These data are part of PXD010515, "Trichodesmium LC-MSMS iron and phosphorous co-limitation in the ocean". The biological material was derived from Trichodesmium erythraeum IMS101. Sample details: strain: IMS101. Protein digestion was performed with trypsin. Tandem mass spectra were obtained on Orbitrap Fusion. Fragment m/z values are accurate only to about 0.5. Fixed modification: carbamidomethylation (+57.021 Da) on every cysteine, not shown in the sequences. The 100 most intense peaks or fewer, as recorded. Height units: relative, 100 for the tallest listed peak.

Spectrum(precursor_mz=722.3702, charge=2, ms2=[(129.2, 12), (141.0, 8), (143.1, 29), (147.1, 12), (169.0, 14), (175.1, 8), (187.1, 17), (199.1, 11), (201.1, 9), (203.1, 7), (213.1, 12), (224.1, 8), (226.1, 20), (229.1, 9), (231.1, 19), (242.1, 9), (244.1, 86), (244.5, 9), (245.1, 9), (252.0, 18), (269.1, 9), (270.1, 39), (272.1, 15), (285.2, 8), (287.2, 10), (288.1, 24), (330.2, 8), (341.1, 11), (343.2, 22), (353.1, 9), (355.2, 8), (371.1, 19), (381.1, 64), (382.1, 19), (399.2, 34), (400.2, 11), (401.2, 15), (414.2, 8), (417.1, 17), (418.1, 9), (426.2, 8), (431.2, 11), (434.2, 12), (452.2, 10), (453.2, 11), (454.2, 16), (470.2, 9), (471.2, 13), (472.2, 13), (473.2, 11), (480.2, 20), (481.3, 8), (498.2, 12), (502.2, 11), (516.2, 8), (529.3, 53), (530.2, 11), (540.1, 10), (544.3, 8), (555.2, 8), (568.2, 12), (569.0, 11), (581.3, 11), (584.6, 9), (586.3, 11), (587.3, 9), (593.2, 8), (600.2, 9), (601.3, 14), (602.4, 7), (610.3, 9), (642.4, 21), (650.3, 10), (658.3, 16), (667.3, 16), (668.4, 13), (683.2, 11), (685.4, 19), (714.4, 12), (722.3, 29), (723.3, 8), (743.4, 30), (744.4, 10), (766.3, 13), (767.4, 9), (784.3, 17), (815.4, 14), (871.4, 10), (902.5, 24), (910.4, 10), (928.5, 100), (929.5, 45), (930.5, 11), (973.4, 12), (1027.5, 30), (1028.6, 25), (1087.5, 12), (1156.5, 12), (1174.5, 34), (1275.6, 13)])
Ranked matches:
* EGTEVGQTIGEVPK (secure)
Mods: none; Precursor mass error: +0.4 ppm; Organism: Trichodesmium erythraeum; Precursor neutral mass: 1442.726 Da; Order taken from the database: E1-G2
Fragment matches:
147.1 → y1+
169.0 → b2-H2O+
187.1 → b2+
226.1 → y2-H2O+
244.1 → y2+
270.1 → b3-H2O+
288.1 → b3+
343.2 → y3+
399.2 → b4-H2O+
400.2 → b4-H2O+ 13C
417.1 → b4+
472.2 → y4+
498.2 → b5-H2O+
516.2 → b5+
529.3 → y5+
530.2 → y5+ 13C
555.2 → b6-H2O+
642.4 → y6+
743.4 → y7+
744.4 → y7+ 13C
784.3 → b8-H2O+
871.4 → y8+
910.4 → y9-H2O+
928.5 → y9+
929.5 → y9+ 13C
1027.5 → y10+
1156.5 → y11+